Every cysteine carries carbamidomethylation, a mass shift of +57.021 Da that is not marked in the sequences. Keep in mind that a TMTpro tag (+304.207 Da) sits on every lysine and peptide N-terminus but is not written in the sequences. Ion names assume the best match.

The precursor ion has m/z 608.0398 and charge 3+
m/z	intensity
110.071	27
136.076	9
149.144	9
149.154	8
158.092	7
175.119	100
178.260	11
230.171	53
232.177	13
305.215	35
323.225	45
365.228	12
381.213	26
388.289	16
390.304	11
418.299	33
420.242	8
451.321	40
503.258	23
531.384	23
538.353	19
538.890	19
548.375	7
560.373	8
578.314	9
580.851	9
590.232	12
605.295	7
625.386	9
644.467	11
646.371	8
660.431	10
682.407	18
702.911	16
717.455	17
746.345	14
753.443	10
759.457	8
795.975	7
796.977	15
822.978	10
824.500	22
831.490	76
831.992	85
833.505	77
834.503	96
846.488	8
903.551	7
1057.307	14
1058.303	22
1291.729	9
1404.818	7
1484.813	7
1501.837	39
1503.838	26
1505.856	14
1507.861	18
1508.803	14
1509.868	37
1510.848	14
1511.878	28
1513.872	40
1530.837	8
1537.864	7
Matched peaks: 175.119 y1, 503.258 y4, 746.345 y6, 1291.729 y8, 646.371 y8++, 1404.818 y9, 702.911 y9++, 418.299 b1, 531.384 b2, 644.467 b3, 538.890 b4++, 660.431 b6++, 717.455 b7++, 824.500 b9++, 158.092 y1-NH3, 390.304 a1, 305.215 cleaved tag
Plausible peptides:
- LILKNENVDR (very high)
Modified residues: only the fixed ones
Formula: C68[13C]14H142N18[15N]4O23
Theoretical neutral mass: 1821.0969 Da
Explained intensity: 25%
Cleavages seen: 7 of 9
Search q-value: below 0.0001
Taxon: Mus musculus
Residues the ladder does not order: N5-E6, V8-D9

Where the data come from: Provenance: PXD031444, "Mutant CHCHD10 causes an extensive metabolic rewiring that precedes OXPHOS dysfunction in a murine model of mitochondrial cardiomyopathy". Taxonomy: Mus musculus. The study asks how mutant CHCHD10 drives metabolic rewiring and the mitochondrial integrated stress response in the heart before bioenergetic failure. Heart tissue from CHCHD10 knock-in mutant mice and wild-type controls was profiled by proteomics. The sample: material: heart. Proteins were proteolysed with trypsin. Run on Orbitrap Fusion Lumos, fragmented with HCD.